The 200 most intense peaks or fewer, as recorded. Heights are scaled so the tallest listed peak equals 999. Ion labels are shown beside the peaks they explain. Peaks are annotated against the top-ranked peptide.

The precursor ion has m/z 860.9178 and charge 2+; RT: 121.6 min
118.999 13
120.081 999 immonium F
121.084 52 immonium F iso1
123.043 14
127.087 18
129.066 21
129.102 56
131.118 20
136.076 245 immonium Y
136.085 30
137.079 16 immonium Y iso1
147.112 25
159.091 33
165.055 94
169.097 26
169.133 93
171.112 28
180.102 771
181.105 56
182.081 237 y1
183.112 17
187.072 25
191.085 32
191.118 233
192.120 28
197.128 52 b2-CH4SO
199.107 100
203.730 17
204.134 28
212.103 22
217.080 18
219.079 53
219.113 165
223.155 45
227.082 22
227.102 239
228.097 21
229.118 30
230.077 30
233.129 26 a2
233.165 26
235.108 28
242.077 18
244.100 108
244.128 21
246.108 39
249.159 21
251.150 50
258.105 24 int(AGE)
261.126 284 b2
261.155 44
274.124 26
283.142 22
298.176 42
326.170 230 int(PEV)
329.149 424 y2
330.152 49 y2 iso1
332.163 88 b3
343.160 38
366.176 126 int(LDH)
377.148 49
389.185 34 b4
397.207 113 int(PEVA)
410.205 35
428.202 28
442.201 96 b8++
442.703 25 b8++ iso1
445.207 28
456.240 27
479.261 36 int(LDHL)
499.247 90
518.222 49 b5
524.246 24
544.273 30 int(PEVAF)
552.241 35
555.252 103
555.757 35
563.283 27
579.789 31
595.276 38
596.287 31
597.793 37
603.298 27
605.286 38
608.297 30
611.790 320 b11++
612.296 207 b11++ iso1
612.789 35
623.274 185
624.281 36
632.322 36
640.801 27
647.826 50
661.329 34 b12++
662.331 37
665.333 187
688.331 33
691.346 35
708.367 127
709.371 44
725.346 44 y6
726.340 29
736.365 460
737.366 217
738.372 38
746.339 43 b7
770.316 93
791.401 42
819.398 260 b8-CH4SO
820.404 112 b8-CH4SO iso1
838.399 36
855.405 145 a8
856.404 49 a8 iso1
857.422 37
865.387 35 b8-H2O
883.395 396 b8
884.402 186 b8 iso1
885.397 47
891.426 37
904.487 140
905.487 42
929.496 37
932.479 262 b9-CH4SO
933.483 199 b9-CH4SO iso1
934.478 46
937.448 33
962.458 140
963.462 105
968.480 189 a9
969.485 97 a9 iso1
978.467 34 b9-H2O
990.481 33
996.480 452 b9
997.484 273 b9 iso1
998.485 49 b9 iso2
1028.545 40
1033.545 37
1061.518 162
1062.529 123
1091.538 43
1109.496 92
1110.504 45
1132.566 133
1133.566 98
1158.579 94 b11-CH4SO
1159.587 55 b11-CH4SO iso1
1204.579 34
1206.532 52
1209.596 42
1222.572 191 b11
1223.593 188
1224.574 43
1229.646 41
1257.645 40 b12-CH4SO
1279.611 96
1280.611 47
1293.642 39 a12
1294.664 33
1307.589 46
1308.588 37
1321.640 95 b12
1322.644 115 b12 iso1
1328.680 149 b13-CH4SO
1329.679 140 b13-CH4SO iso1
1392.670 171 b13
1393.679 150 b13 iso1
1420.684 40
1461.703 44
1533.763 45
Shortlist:
1. IM(ox)AGELDHLPEVAFY: 99%
Mods: oxidation on M2
Chemical formula: C79H117N17O24S
Calculated monoisotopic mass: 1719.8178 Da
Share of listed intensity explained: 51%
Backbone bonds with an ion: 11 of 14
Organism: Mytilus edulis
Measured neutral mass: 1719.821 Da

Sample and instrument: Sample from Mytilus edulis. Experimental condition: material: digestive gland mitochondria; extract: phosphoprotein enrichment; treatment: normoxic control. The digestion used trypsin. Run on Q Exactive.